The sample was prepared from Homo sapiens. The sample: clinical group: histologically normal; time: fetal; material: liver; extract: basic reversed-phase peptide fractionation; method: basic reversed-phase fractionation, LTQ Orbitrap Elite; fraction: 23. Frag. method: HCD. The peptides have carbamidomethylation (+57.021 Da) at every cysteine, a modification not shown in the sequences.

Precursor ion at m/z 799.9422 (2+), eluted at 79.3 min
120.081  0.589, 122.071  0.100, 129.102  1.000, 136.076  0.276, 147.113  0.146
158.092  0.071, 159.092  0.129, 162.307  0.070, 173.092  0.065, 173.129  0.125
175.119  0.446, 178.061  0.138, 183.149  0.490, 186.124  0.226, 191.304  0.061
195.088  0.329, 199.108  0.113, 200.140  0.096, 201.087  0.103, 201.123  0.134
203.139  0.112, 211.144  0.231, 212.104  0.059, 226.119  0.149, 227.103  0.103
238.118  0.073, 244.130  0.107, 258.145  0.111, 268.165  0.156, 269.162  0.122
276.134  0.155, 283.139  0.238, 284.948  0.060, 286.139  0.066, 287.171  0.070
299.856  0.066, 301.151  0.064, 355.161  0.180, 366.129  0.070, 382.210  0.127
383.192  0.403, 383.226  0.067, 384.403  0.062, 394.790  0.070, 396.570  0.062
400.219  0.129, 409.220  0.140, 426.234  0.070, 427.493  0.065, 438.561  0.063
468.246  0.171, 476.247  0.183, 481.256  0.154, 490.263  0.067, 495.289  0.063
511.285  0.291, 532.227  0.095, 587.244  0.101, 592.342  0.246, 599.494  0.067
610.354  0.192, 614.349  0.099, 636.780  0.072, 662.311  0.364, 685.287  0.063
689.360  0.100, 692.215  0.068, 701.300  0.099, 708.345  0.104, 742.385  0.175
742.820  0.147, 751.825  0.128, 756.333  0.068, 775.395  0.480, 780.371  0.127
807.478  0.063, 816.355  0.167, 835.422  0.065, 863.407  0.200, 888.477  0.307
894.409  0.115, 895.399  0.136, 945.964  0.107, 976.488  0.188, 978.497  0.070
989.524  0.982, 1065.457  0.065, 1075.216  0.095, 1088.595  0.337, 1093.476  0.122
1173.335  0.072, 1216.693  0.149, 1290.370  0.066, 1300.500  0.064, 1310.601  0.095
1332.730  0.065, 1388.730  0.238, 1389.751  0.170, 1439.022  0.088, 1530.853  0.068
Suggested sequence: PLGDKVTILGETAER
Estimated confidence: almost certain
Mods: none
Formula: C69H119N19O24
Matched intensity: 36%
From protein: Spectrin alpha chain, erythrocytic 1 (SPTA1, P02549)
Location: 1234-1248
Observed mass: 1597.870 Da
Order not fixed by the main ion series: P1-L2, G10-E11, T12-E14
Ion assignments: 175.12 (y1+), 476.25 (y4+), 662.31 (y6+), 775.40 (y7+), 888.48 (y8+), 989.52 (y9+), 1088.60 (y10+), 1216.69 (y11+), 1388.73 (y13+), 211.14 (b2+), 268.17 (b3+), 383.19 (b4+), 511.29 (b5+), 610.35 (b6+), 158.09 (y1-NH3+), 592.34 (b6-H2O+), 183.15 (a2+), 286.14 (int LGD), 301.15 (int GDK), 400.22 (int GDKV)